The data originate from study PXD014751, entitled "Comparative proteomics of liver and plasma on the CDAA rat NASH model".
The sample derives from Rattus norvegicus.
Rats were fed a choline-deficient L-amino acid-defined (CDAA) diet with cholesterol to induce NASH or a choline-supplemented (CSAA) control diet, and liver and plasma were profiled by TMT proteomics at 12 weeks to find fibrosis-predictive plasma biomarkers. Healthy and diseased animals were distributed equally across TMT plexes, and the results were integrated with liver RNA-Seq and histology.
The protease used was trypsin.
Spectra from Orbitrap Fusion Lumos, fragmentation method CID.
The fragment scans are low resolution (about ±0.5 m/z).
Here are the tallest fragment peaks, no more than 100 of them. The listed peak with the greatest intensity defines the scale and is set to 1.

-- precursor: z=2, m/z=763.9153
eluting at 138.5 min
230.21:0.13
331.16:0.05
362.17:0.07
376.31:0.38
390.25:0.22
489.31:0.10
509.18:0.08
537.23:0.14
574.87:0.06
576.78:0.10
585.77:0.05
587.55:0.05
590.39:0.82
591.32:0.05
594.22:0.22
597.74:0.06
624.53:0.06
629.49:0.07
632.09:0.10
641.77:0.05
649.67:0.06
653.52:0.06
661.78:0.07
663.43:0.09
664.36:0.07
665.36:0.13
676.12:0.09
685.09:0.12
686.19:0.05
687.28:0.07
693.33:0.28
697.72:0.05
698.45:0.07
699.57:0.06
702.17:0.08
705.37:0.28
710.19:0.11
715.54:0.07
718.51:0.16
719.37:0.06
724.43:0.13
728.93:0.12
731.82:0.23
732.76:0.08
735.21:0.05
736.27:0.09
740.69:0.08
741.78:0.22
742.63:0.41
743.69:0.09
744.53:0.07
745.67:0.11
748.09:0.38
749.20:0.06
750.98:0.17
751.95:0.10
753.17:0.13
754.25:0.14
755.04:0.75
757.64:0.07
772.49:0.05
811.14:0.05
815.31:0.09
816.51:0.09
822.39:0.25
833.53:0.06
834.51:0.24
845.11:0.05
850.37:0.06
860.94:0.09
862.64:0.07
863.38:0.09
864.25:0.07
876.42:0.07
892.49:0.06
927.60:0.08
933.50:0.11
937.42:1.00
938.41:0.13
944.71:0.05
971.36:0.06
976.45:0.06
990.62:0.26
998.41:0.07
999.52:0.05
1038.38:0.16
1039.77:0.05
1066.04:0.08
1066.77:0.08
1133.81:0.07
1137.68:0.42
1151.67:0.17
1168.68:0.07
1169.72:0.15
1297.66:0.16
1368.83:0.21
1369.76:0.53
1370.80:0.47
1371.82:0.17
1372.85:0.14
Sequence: (tmt)-C(cam)FGVEDTLK(tmt) (high, 99%)
PTMs: a TMT 6/10/11-plex tag on the N-terminus, carbamidomethylation on C1 and a TMT 6/10/11-plex tag on K9; Molecular formula: C62[13C]8H113N13[15N]2O20S; Mass error: -3.6 ppm; Backbone bonds with an ion: 8 of 8; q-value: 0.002; Protein: Eukaryotic peptide chain release factor subunit 1 (Etf1, Q5U2Q7); Species: Rattus norvegicus; Precursor neutral mass: 1525.816 Da; Termini: one end was not made by the enzyme
Marked peaks:
b6	937.42
y3	590.39
prec-H2O++	755.04
y8	1137.68
y1	376.31
b4	693.33
y4	705.37
y7	990.62
b5	822.39
y5	834.51
b1	390.25
b3	594.22
b8	1151.67
b7	1038.38
b2	537.23
a4	665.36
b6 M+1	938.41
y6	933.50
y2	489.31
a2	509.18
a1	362.17
y3 M+1	591.32